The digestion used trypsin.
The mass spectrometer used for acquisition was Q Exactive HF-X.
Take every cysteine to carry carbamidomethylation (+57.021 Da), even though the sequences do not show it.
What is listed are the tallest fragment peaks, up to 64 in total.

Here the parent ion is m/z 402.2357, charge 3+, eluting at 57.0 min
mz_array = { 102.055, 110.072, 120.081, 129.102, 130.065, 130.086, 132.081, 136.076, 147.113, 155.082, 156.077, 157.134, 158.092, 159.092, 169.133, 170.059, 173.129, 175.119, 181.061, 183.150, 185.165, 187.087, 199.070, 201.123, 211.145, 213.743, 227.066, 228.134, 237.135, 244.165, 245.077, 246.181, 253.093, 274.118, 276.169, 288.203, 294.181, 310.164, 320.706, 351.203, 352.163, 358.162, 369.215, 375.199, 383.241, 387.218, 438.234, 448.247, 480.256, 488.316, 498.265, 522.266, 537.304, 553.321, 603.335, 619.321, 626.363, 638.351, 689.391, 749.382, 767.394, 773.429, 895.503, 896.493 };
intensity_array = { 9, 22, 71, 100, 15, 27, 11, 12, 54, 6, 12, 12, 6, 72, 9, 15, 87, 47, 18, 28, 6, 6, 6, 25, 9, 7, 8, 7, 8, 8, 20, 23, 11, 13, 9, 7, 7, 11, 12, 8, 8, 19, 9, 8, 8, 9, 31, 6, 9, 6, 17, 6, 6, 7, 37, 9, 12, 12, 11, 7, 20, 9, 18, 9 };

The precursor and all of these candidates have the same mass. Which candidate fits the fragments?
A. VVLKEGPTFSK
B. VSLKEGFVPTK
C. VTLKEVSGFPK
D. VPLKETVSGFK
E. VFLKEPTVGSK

Choice D (VPLKETVSGFK). Matched b and y fragment ions: 2 for A, 2 for B, 5 for C, 9 for D and 3 for E.

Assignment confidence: 99%
Fragment assignments: 102.055 (immonium E), 120.081 (immonium F), 129.102 (y1-H2O), 130.086 (y1-NH3), 147.113 (y1), 169.133 (a2), 211.145 (b4-NH3^2+), 276.169 (y2-H2O), 294.181 (y2), 351.203 (y3), 369.215 (y10^3+), 375.199 (y7-H2O^2+), 438.234 (y4), 448.247 (y8^2+), 537.304 (y5), 553.321 (y10^2+), 638.351 (y6), 749.382 (y7-H2O), 767.394 (y7)